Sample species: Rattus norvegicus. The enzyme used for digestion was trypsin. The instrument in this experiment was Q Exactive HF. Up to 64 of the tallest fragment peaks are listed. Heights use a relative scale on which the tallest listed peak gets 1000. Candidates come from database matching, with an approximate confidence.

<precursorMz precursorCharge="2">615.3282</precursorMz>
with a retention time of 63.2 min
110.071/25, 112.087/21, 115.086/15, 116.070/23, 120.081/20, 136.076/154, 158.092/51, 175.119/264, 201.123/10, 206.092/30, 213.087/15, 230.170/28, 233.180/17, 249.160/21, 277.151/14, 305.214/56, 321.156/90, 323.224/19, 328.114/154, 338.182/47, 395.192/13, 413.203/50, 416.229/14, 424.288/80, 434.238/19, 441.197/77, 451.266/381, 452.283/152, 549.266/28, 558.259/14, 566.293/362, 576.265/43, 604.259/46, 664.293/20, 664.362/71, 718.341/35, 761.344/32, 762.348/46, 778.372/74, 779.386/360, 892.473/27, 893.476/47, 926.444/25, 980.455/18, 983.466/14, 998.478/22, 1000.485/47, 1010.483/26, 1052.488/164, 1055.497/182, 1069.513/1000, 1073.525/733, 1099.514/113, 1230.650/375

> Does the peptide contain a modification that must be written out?
Yes. On the peptide: a TMTpro tag on the N-terminus.

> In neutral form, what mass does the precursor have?
1228.642 Da [(m/z − 1.00728) × 2].

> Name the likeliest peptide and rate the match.
(+304.21)-FPDDLYR
Assignment confidence: 0.99
Next best: -

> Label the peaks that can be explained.
112.087 (imm(R-NH3)); 120.081 (imm(F)); 136.076 (imm(Y)); 158.092 (y1-NH3); 175.119 (y1); 305.214 (tag ion); 321.156 (y2-NH3); 328.114 (int(PDD)); 338.182 (y2); 424.288 (a1); 434.238 (y3-NH3); 441.197 (int(PDDL)); 451.266 (y3); 452.283 (b1); 549.266 (y4-NH3); 566.293 (y4); 604.259 (int(PDDLY)); 664.293 (y5-NH3); 664.362 (b3); 761.344 (y6-NH3); 778.372 (y6); 779.386 (b4); 892.473 (b5)

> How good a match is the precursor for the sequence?
The computed m/z is 615.3279; the error is therefore +0.5 ppm.

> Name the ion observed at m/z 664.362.
For m/z 664.362, the assignment is b3: the first 3 residues (FPD), charge 1+.

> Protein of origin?
proton-translocating NAD(P)(+) transhydrogenase (Nnt, A0A8I6A0P0), residues 156 to 162.

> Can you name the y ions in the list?
y1, y2, y3, y4 and y6.